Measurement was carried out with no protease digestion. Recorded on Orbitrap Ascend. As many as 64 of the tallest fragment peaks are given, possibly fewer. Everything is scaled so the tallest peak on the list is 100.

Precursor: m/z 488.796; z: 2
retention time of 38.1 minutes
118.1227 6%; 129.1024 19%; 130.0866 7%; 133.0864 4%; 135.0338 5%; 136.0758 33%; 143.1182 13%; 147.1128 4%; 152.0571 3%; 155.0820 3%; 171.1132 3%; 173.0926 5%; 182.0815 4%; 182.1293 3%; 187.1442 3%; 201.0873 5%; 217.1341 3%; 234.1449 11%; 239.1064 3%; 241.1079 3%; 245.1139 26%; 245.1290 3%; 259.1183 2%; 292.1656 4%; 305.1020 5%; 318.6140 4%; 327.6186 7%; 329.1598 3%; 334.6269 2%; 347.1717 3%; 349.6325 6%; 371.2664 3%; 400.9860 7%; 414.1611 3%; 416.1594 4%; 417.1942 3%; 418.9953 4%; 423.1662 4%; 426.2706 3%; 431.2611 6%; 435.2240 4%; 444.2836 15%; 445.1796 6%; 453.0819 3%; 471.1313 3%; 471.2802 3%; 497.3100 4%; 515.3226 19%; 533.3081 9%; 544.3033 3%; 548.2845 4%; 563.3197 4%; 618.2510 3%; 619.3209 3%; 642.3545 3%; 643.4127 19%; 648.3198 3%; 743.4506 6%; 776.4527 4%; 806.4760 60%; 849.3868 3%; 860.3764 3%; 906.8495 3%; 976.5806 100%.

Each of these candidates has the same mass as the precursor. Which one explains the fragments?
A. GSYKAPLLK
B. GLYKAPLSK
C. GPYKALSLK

Select B (GLYKAPLSK).

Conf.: confident, 99%
Identified fragments: {"129.1024": "y1-H2O", "130.0866": "y1-NH3", "136.0758": "imm. Y", "143.1182": "a2", "147.1128": "y1", "171.1132": "b2", "234.1449": "y2", "426.2706": "y4-H2O", "444.2836": "y4", "497.3100": "y5-H2O", "515.3226": "y5", "533.3081": "b5", "643.4127": "y6", "743.4506": "b7", "806.4760": "y7", "976.5806": "p"}